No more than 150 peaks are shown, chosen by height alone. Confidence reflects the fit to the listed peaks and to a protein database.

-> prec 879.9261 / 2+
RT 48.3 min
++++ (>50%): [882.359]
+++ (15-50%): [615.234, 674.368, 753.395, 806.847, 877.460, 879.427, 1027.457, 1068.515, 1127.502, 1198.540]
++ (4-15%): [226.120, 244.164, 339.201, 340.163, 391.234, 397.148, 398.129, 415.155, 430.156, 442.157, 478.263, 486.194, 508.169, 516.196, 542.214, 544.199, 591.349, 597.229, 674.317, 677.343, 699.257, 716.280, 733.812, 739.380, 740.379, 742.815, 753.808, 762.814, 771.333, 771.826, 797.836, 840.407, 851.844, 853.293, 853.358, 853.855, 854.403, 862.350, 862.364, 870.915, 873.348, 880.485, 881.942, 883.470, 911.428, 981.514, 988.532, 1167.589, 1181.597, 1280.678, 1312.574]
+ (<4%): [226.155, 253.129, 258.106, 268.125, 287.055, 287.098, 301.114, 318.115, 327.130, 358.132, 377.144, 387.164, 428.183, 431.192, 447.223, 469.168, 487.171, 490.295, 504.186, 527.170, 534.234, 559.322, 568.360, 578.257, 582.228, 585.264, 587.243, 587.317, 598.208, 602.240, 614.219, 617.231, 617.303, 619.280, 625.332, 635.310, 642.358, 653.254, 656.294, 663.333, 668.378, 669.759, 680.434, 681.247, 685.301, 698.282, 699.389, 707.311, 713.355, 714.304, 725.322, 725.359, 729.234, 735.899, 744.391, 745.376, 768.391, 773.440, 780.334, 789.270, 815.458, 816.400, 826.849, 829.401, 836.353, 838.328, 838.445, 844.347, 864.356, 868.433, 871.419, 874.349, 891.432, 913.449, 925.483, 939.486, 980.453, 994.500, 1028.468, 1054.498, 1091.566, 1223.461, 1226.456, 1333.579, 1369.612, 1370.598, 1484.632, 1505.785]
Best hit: not identified
Measured neutral mass: 1757.838 Da

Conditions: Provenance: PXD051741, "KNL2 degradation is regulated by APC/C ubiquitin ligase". Organism: Arabidopsis thaliana. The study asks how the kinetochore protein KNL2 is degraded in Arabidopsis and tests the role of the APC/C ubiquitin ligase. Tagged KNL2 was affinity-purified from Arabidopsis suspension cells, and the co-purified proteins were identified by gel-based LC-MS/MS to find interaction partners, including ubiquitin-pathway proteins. Conditions of this sample: extract: IgG bead affinity purification, in-gel tryptic digest. Digest: trypsin. The instrument in this experiment was maXis.